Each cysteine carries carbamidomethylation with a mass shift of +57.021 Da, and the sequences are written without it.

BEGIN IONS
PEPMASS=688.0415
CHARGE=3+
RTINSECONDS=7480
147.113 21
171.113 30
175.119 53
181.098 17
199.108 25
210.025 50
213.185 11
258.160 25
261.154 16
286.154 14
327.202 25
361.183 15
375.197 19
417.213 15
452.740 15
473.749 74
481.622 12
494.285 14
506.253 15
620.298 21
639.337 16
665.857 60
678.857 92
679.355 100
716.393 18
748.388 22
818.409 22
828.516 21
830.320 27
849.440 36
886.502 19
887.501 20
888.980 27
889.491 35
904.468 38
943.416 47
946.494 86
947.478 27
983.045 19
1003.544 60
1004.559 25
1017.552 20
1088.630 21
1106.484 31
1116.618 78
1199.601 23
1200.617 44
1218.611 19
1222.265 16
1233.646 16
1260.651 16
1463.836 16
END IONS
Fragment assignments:
  147.113 y1
  261.154 y3
  506.253 y6
  620.298 y7
  748.388 y8
  849.440 y9
  946.494 y10
  473.749 y10^2+
  888.980 y17^2+
  286.154 b2
  904.468 b7
  452.740 b7^2+
  1003.544 b8
  1116.618 b9
  258.160 a2
  327.202 internal PTK
Assignment: VWIYRGEVLPTKNTSGGGK
Match probability: 99%
Lower-ranked matches: none in contention
Calculated monoisotopic mass: 2061.1007 Da; Precursor error: +0.9 ppm; Backbone bonds with an ion: 10 of 18; Neutral mass: 2061.103 Da

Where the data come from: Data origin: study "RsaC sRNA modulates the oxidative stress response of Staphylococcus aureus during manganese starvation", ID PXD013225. In terms of species, the sample is from Staphylococcus aureus. The sample: material: cytoplasmic proteins; method: label-free nanoLC-MS/MS. Protein cleavage by trypsin.